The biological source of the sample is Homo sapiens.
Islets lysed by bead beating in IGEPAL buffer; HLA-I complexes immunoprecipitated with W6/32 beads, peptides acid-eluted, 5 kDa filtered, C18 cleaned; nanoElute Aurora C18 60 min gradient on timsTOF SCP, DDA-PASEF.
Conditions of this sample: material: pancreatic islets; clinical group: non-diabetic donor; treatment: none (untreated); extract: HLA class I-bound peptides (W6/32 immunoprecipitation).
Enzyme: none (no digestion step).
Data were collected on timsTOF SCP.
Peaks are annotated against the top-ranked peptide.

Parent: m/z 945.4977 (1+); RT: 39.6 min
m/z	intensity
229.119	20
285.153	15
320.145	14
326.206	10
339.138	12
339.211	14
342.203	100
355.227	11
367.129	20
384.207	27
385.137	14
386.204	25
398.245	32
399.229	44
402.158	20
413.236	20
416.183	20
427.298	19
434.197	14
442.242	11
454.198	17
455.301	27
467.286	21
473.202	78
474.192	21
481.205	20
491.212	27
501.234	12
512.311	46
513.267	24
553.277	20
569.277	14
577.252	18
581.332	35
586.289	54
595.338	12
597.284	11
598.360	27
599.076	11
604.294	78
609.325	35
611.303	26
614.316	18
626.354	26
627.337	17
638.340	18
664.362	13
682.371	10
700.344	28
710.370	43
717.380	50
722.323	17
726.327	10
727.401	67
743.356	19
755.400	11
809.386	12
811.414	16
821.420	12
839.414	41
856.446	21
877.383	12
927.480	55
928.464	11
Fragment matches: 229.119 [b2] | 285.153 [internal LGN] | 320.145 [y3] | 342.203 [b3] | 386.204 [internal LGNT] | 398.245 [internal ILGN] | 402.158 [internal GNTE] | 413.236 [internal EILG] | 416.183 [y4-H2O] | 473.202 [y5-H2O] | 491.212 [y5] | 512.311 [b5] | 586.289 [y6-H2O] | 598.360 [a6] | 604.294 [y6] | 609.325 [b6-NH3] | 626.354 [b6] | 710.370 [b7-NH3] | 717.380 [y7] | 727.401 [b7] | 839.414 [b8-NH3] | 856.446 [b8] | 927.480 [p-H2O] | 928.464 [p-NH3]
Shortlist:
#1 VEILGNTEA [secure]
Theoretical neutral mass: 944.4815 Da
Mass error: +9.5 ppm
Explained intensity: 57%
Bonds covered: 7 of 8
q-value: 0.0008
Taxon: Homo sapiens
Neutral mass: 944.490 Da